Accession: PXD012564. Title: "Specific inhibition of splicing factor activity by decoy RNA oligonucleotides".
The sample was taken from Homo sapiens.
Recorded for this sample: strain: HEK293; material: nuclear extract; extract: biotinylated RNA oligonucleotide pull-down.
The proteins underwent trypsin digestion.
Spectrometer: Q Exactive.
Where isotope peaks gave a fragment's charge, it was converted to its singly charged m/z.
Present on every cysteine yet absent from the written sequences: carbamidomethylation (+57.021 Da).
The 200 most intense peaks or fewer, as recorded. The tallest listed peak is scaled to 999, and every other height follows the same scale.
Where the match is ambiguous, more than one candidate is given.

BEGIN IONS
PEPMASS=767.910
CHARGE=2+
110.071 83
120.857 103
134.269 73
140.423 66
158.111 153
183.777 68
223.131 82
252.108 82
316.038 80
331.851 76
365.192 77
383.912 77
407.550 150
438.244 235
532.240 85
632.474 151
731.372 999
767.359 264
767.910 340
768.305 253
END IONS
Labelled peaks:
m/z 438.24: y4
m/z 252.11: b2
m/z 365.19: b3
m/z 767.91: parent(2+)
m/z 110.07: immonium H
Peptide candidates:
  HNIIYVNGSVPGHK (possible, 60%)